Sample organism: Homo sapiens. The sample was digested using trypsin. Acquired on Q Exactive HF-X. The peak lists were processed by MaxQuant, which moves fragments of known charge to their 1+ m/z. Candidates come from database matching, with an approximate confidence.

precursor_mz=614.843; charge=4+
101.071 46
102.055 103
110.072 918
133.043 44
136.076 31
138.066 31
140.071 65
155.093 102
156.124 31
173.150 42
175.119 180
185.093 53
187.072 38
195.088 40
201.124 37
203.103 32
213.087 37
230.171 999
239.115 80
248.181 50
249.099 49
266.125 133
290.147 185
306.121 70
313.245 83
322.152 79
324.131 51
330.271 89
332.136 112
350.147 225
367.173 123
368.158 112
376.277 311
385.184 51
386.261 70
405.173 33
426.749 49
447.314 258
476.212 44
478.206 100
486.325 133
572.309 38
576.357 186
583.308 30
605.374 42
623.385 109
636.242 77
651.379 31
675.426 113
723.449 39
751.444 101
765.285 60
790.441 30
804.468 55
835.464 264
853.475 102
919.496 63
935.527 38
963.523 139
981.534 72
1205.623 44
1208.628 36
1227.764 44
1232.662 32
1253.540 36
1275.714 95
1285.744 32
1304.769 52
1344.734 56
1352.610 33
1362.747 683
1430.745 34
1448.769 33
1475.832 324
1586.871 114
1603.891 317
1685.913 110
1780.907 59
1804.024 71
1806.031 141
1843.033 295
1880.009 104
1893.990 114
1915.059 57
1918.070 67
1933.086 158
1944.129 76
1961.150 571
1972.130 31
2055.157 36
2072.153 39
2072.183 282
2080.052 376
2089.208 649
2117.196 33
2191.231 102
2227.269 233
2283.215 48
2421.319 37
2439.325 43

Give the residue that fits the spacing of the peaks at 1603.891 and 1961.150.
A residue mass of 357.258, that of lysine (K) with a TMT 6/10/11-plex tag, matches the observed gap of 357.259.

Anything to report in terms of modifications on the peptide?
Yes. To be listed: a TMT 6/10/11-plex tag on K5 and a TMT 6/10/11-plex tag on K17.

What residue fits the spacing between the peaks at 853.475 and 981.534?
The gap comes to 128.059. The residue that fits is glutamine (Q), residue mass 128.059.

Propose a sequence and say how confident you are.
ETHQK(+229.16)QISSLRDEVEAK(+229.16) 99%

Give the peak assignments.
cleaved tag (230.171); imm H (110.072); y10 (1362.747); y14 (2089.208); y13 (1961.150); y11 (1475.832); y12 (1603.891); y1 (376.277); y14-NH3 (2072.183); b5-H2O (835.464); y2 (447.314); b3-H2O (350.147); y3 (576.357); b6-H2O (963.523); int(HQ) (266.125); int(QK(+229.16)) (486.325); int(THQ) (367.173); y12-NH3 (1586.871); y4 (675.426); b3 (368.158); int(HQK(+229.16)) (623.385); a1 (102.055); b5 (853.475); int(HQK(+229.16)Q) (751.444); b4-H2O (478.206); y9 (1275.714); int(TH) (239.115); y13-NH3 (1944.129); b6 (981.534); y6 (919.496); y10-H2O (1344.734); y5 (804.468); imm Q (101.071); int(IS) (201.124); b2-H2O (213.087); a2 (203.103)